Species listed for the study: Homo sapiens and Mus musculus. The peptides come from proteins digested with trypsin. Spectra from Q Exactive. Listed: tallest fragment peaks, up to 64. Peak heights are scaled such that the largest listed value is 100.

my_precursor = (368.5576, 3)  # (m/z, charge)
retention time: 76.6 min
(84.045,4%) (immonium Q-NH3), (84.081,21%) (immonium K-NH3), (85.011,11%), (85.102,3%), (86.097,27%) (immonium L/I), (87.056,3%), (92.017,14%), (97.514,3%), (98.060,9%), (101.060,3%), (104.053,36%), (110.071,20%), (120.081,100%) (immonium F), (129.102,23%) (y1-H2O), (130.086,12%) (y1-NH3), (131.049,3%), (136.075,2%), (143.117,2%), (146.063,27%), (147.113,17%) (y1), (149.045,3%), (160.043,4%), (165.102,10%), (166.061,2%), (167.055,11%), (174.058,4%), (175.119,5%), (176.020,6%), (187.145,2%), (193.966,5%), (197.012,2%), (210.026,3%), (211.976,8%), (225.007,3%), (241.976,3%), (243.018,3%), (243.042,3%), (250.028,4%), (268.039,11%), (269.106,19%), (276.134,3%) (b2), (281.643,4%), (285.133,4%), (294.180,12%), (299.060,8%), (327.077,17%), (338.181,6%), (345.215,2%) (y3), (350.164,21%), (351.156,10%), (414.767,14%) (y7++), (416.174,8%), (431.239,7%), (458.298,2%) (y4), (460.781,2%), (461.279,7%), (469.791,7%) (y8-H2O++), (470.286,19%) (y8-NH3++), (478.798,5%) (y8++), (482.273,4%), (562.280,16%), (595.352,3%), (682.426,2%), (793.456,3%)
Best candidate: FQTLRLPTK (99%)
Modifications: none
Matched intensity: 40%
Bond coverage: 5 of 8
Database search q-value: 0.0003